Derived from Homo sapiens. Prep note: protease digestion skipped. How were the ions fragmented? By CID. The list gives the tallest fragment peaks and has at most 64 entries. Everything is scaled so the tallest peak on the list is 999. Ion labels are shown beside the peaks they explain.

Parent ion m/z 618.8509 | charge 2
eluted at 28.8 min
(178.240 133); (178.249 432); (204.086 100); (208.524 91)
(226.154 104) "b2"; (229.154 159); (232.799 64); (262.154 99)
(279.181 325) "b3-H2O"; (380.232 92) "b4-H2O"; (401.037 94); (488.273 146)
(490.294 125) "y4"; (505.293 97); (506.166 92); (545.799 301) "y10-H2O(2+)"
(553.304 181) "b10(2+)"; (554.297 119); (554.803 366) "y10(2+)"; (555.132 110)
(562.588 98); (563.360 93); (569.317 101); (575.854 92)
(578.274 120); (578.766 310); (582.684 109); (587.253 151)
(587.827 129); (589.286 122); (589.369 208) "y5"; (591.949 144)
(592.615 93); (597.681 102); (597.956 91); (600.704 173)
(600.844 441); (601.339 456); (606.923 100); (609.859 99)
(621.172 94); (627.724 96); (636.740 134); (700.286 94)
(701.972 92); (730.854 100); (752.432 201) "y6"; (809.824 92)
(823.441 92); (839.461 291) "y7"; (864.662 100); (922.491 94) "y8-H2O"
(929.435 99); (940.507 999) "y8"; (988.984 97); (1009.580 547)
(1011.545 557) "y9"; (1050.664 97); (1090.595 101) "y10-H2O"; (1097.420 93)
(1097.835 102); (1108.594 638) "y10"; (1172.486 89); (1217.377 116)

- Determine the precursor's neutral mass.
  Applying (m/z − 1.00728) × 2 yields 1235.687 Da.

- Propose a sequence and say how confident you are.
  #1 KPATSYVRTTI [firm, 99%]